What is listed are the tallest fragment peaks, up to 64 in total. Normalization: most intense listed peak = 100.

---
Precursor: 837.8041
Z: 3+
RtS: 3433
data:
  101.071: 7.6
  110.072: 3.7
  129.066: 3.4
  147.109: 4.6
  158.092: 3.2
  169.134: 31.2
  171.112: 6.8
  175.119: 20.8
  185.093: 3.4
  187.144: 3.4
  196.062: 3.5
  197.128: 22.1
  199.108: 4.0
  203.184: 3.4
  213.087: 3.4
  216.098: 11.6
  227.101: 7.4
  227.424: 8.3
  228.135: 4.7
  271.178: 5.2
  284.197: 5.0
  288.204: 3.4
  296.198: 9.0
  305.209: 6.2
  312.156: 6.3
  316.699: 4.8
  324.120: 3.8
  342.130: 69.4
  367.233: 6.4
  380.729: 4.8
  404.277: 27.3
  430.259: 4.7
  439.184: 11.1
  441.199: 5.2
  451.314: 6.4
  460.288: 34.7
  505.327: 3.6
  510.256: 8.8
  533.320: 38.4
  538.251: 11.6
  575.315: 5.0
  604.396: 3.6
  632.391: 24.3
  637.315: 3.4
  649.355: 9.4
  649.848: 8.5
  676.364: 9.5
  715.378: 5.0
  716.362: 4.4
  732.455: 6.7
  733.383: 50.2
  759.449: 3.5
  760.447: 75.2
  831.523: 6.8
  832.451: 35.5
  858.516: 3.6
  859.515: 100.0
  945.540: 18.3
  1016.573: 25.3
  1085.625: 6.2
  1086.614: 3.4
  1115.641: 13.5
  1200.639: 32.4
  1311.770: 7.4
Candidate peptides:
#1 [+304.2054]-VEVQVPEDPVVALVGTDATLR (0.99)
Calculated monoisotopic mass: 2510.3899 Da | Explained intensity: 88% | Backbone bonds with an ion: 17 of 20 | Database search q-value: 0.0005 | Residues the ladder does not order: P6-E7, P9-V10, A18-T19
Interpreted peaks:
mz,ion
175.12,y1 +R
288.20,y2 +L
460.29,y4 +AT
575.32,y5 +D
676.36,y6 +T
733.38,y7 +G
832.45,y8 +V
945.54,y9 +L
1016.57,y10 +A
1115.64,y11 +V
1311.77,y13 +PV
404.28,b1 +[+304.2054]-V
533.32,b2 +E
632.39,b3 +V
760.45,b4 +Q
859.52,b5 +V
1085.63,b7 +PE
1200.64,b8 +D
158.09,y1-NH3
271.18,y2-NH3
715.38,y7-H2O
716.36,y7-NH3
505.33,a2
604.40,a3
732.46,a4
831.52,a5
169.13,int VP-CO
171.11,int VA
185.09,int DP-CO
197.13,int VP
199.11,int PE-CO
213.09,int DP
227.10,int PE
228.14,int VQ
284.20,int VAL
296.20,int PVV
312.16,int DPV
324.12,int PED-H2O
342.13,int PED
367.23,int PVVA
439.18,int PEDP
441.20,int VPED
538.25,int PEDPV
637.32,int PEDPVV
101.07,imm Q

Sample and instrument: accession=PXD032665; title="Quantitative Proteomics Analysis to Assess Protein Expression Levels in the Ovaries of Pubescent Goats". Taxonomy: Capra hircus. Sample conditions: strain: Anhui white goat; material: ovary; itraq mix: prepubertal and pubertal ovaries. Cleaved with trypsin. Acquired on Q Exactive HF.